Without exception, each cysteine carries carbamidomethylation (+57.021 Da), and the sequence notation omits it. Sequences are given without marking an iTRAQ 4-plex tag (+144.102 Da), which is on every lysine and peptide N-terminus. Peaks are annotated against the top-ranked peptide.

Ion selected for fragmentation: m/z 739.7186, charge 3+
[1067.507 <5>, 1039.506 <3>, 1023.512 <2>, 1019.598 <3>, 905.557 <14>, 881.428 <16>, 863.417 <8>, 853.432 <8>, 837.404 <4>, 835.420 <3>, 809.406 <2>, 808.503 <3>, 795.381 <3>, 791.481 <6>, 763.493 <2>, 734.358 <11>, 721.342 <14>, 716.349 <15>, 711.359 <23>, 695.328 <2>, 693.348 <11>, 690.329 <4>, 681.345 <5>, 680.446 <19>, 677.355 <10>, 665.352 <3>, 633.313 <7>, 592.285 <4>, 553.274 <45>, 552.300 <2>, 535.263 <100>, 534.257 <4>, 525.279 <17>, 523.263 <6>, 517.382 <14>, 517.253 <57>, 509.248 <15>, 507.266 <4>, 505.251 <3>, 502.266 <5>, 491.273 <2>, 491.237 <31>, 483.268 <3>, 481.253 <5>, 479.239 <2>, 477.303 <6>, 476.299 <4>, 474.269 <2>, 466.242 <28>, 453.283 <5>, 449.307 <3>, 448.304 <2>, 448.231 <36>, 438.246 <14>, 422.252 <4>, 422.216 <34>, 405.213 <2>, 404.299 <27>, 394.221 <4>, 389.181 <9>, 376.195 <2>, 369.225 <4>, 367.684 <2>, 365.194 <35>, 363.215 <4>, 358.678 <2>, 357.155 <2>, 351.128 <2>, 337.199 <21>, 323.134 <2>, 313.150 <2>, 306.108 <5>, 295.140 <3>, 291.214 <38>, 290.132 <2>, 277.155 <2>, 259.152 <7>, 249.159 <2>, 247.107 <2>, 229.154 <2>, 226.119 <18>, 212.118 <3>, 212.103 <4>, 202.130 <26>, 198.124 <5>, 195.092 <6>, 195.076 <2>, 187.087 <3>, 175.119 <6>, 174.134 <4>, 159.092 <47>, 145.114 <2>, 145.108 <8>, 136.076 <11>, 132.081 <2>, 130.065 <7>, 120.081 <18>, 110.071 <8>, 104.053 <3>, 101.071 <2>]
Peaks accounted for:
ion	m/z
y1 +K	291.214
y2 +I	404.299
y3 +L	517.382
y4 +Y	680.446
y5 +Q	808.503
y6 +P	905.557
y6^2	453.283
y7 +N	1019.598
b1 +N	259.152
b2 +Y	422.216
b4 +PN	633.313
b5 +T	734.358
b6 +F	881.428
b7 +W	1067.507
y5-NH3	791.481
b5-H2O	716.349
b6-H2O	863.417
a2	394.221
a3	491.273
a6	853.432
a7	1039.506
int. PNT-H2O	295.140
int. PNT	313.150
int. PQY	389.181
int. QYL	405.213
int. PQYL	502.266
Q immonium	101.071
M immonium	104.053
F immonium	120.081
Y immonium	136.076
W immonium	159.092
cleaved tag	145.108
Candidate sequences:
  NYPNTFWMNPQYLIK, 99%
Molecular formula: C100[13C]6H153N23[15N]2O25S
Theoretical neutral mass: 2216.1332 Da
Matched intensity: 35%
Bond coverage: 13 of 14
Precursor neutral mass: 2216.134 Da
Stretches of unproven order: P3-N4

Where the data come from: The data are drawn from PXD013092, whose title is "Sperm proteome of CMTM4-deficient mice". This one is from Mus musculus. Protease for the digest: trypsin. Mass spectrometer: Q Exactive.